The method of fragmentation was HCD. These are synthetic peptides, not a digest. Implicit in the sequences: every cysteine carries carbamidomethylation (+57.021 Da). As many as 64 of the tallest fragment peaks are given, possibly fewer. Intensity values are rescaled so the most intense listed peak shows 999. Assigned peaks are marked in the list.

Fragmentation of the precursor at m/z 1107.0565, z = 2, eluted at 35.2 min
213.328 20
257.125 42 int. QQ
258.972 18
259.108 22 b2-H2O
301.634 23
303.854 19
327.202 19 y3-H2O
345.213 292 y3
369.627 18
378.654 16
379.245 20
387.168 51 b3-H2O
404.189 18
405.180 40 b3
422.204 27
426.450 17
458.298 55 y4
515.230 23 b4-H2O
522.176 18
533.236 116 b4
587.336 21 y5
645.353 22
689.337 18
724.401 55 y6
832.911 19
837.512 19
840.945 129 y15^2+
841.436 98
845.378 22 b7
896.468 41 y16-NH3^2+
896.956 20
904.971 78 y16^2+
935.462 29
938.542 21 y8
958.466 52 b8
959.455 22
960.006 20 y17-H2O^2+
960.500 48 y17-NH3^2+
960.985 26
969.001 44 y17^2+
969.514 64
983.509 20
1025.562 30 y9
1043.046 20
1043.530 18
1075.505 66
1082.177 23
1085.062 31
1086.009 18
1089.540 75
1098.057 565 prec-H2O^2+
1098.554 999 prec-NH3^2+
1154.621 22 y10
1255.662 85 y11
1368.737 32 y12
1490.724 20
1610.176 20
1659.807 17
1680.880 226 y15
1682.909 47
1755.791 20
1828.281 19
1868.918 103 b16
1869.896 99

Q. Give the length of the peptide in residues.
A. It contains 19 residues.

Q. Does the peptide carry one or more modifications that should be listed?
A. The answer is no.

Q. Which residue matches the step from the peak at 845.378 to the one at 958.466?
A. Gap 113.088: leucine or isoleucine (L/I), residue mass 113.084.

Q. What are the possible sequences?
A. EFQQPSQITESTIHEIPTK
Probability: 0.99

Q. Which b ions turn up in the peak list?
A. b3, b4, b7, b8 and b16.

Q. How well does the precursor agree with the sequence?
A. The calculated m/z is 1107.0579, so the error is -1.2 ppm.

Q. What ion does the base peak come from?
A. The ion prec-NH3^2+ accounts for m/z 1098.554: the whole peptide after loss of ammonia.

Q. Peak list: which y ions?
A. y3, y4, y5, y6, y8, y9, y10, y11, y12, y15, y16 and y17.